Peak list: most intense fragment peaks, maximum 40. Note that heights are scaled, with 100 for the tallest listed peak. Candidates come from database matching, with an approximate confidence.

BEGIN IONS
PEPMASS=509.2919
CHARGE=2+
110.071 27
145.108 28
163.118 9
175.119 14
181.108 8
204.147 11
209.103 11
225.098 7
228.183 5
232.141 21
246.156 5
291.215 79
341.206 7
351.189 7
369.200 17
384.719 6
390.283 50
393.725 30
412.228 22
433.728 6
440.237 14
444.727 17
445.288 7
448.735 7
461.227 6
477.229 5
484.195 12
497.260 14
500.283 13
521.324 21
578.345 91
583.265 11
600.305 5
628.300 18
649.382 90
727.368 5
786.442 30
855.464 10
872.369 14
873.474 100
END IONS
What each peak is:
110.071 → imm. H
145.108 → tag ion
181.108 → int. HA-CO
204.147 → a1
209.103 → int. HA
232.141 → b1
291.215 → y1
341.206 → a2
351.189 → b2-H2O
369.200 → b2
390.283 → y2
393.725 → y6 2+
440.237 → b3
497.260 → b4
500.283 → p-H2O 2+
521.324 → y3
578.345 → y4
600.305 → a5
628.300 → b5
649.382 → y5
727.368 → b6
786.442 → y6
Rank 1: [+144.1021]-SHAGMVK[+144.1021]
Estimated confidence: almost certain
PTMs: an iTRAQ 4-plex tag on the N-terminus and an iTRAQ 4-plex tag on K7
Elemental formula: C38[13C]6H76N12[15N]2O11S
Precursor mass error: +1.2 ppm
Bond coverage: 6 of 6
Species: Mus musculus
Neutral mass: 1016.569 Da

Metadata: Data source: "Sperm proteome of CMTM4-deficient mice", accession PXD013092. Material from Mus musculus was analysed. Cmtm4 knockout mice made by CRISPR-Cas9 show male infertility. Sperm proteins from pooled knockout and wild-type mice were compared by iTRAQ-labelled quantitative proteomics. The sample: material: sperm; itraq mix: Cmtm4 knockout and wild type. The peptides result from digestion with trypsin. MS/MS acquired on Q Exactive.